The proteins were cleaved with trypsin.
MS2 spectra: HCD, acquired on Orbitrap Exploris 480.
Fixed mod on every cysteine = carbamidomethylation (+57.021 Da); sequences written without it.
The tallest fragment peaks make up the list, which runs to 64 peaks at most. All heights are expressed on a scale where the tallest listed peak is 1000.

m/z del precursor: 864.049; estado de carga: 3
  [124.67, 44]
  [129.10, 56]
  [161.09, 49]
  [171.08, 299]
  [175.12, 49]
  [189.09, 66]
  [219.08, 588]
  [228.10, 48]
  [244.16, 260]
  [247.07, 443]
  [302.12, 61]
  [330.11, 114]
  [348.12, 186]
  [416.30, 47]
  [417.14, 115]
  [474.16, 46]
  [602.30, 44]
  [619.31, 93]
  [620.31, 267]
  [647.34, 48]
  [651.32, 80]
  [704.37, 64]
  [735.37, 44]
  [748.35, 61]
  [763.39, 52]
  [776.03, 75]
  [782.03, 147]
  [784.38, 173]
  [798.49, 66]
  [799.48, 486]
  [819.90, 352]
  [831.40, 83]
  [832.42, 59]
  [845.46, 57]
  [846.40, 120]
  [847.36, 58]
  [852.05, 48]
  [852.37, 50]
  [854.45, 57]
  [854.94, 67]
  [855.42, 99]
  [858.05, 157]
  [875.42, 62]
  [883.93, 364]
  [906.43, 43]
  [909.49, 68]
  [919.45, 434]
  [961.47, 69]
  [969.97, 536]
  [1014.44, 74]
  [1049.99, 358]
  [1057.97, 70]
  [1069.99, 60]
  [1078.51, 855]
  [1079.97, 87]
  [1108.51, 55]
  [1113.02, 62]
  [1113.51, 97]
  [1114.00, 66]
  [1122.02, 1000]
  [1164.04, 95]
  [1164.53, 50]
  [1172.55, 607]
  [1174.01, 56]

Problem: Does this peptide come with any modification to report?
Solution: None to report.

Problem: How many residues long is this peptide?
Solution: Peptide length = 22 residues.

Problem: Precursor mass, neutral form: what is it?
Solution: In daltons, 2589.125, from (m/z − 1.00728) × 3.

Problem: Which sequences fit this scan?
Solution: {"DMTSGCTAQACNLRDNYSELRK": "very strong"}

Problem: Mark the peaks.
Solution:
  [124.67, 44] unassigned
  [129.10, 56] y_1-H2O
  [161.09, 49] int(TS-CO)
  [171.08, 299] int(TS-H2O)
  [175.12, 49] unassigned
  [189.09, 66] int(TS)
  [219.08, 588] a_2
  [228.10, 48] unassigned
  [244.16, 260] unassigned
  [247.07, 443] b_2
  [302.12, 61] unassigned
  [330.11, 114] b_3-H2O
  [348.12, 186] b_3
  [416.30, 47] y_3
  [417.14, 115] b_4-H2O
  [474.16, 46] b_5-H2O
  [602.30, 44] unassigned
  [619.31, 93] unassigned
  [620.31, 267] unassigned
  [647.34, 48] y_10^2
  [651.32, 80] unassigned
  [704.37, 64] y_11^2
  [735.37, 44] unassigned
  [748.35, 61] y_19^3
  [763.39, 52] unassigned
  [776.03, 75] unassigned
  [782.03, 147] y_20^3
  [784.38, 173] y_12^2
  [798.49, 66] unassigned
  [799.48, 486] unassigned
  [819.90, 352] y_13^2
  [831.40, 83] unassigned
  [832.42, 59] unassigned
  [845.46, 57] unassigned
  [846.40, 120] unassigned
  [847.36, 58] unassigned
  [852.05, 48] unassigned
  [852.37, 50] unassigned
  [854.45, 57] unassigned
  [854.94, 67] unassigned
  [855.42, 99] unassigned
  [858.05, 157] p-H2O^3
  [875.42, 62] y_14-NH3^2
  [883.93, 364] y_14^2
  [906.43, 43] unassigned
  [909.49, 68] y_7
  [919.45, 434] y_15^2
  [961.47, 69] y_16-NH3^2
  [969.97, 536] y_16^2
  [1014.44, 74] unassigned
  [1049.99, 358] y_17^2
  [1057.97, 70] unassigned
  [1069.99, 60] y_18-NH3^2
  [1078.51, 855] y_18^2
  [1079.97, 87] unassigned
  [1108.51, 55] unassigned
  [1113.02, 62] y_19-H2O^2
  [1113.51, 97] y_19-NH3^2
  [1114.00, 66] unassigned
  [1122.02, 1000] y_19^2
  [1164.04, 95] y_20-NH3^2
  [1164.53, 50] unassigned
  [1172.55, 607] y_20^2
  [1174.01, 56] unassigned